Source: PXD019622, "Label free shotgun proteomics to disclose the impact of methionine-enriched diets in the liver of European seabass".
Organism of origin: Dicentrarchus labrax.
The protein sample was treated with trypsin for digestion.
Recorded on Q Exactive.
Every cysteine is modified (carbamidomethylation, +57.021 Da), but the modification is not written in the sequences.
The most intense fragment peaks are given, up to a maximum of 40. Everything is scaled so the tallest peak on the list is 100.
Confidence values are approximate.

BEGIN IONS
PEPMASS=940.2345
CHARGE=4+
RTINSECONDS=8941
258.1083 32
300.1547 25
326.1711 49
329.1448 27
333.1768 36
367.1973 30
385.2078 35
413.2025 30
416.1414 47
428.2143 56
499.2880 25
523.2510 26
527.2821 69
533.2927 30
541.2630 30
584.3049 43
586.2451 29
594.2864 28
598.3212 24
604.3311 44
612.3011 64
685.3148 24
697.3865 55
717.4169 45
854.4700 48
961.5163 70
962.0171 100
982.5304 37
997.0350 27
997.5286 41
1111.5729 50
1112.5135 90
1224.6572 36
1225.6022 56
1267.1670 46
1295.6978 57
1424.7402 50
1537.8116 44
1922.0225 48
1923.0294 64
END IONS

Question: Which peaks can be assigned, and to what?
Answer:
internal EQ: 258.1083
b3: 300.1547
internal DIP: 326.1711
internal AEQ: 329.1448
y3: 333.1768
internal VGID: 385.2078
internal PDLS: 413.2025
internal DQGD: 416.1414
b4: 428.2143
a5: 499.2880
b5: 527.2821
y5: 533.2927
internal PDLSQ: 541.2630
b6: 584.3049
y6: 604.3311
internal PDLSQA: 612.3011
b7: 697.3865
y7: 717.4169
y8: 854.4700
y18++: 961.5163
y18++ M+1: 962.0171
y9: 982.5304
y19++: 997.0350
y19++ M+1: 997.5286
y10: 1111.5729
b11: 1112.5135
y11: 1224.6572
b12: 1225.6022
y24++: 1267.1670
y12: 1295.6978
y13: 1424.7402
y14: 1537.8116
y18: 1922.0225
y18 M+1: 1923.0294

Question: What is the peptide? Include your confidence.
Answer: VAEQVGIDQGDIPDLSQAPSSLLEALEQHLASLEGK
Reliability: almost certain

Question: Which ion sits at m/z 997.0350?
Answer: The peak at m/z 997.0350 belongs to y19++, i.e. the last 19 residues (APSSLLEALEQHLASLEGK), charge 2+.

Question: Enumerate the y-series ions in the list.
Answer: y3, y5, y6, y7, y8, y9, y10, y11, y12, y13, y14, y18, y19 and y24.